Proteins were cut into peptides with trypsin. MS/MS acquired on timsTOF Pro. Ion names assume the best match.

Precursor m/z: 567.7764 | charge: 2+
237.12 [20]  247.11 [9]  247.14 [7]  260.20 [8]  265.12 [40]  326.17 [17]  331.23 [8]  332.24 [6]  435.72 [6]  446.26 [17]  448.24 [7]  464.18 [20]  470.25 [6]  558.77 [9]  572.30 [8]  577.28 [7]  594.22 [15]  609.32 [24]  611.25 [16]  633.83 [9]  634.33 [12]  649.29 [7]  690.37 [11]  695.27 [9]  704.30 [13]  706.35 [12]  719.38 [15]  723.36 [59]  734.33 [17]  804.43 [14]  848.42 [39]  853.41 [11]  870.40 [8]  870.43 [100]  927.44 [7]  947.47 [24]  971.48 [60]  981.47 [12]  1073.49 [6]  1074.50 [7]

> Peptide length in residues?
9 residues in total.

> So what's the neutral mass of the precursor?
1133.538 Da, from (m/z − 1.00728) × 2.

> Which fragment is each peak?
260.20 is y2 +LK; 331.23 is y3 +A; 446.26 is y4 +D; 609.32 is y5 +Y; 723.36 is y6 +N; 870.43 is y7 +F; 435.72 is y7++; 971.48 is y8 +T; 265.12 is b2 +YT; 706.35 is y6-NH3; 853.41 is y7-NH3; 247.11 is b2-H2O; 237.12 is a2; 558.77 is prec-H2O++; 464.18 is int NYDA

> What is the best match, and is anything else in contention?
YTFNYDALK (prob. 99%)

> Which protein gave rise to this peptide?
DNA methyltransferase CcrM (ccrMIM, B8GZ33), residues 149 to 157.

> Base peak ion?
At m/z 870.43 the ion is y7, which denotes the last 7 residues (FNYDALK), charge 1+.